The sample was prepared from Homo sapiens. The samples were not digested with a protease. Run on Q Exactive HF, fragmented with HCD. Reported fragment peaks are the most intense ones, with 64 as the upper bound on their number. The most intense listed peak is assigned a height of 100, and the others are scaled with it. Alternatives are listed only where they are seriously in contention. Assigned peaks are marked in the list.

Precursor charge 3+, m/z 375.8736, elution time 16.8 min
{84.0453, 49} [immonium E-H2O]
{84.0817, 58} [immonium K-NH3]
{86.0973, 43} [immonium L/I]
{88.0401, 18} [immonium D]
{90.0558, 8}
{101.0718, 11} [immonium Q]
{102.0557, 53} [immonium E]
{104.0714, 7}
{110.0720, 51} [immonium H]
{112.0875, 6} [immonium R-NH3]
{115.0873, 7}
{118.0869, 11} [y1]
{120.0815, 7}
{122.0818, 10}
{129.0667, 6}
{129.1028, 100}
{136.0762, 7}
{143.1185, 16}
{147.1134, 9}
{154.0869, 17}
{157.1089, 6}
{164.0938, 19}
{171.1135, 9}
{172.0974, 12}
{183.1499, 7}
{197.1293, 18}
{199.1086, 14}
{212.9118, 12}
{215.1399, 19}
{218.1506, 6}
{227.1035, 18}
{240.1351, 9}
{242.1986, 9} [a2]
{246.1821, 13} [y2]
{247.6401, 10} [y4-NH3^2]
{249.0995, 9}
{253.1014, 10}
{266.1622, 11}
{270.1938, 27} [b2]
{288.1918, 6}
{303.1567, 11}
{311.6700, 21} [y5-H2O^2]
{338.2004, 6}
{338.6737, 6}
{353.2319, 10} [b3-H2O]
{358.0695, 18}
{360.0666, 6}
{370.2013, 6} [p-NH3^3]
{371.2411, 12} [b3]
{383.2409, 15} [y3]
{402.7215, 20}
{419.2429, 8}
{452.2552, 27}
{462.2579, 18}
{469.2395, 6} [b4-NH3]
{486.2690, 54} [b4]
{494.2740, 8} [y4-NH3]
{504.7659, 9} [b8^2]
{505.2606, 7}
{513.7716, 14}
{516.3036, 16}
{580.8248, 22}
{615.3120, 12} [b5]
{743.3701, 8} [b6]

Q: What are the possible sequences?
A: RLTDEQHKV (confidence 99%)

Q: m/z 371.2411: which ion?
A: You are looking at b3 at m/z 371.2411, which corresponds to the first 3 residues (RLT), charge 1+.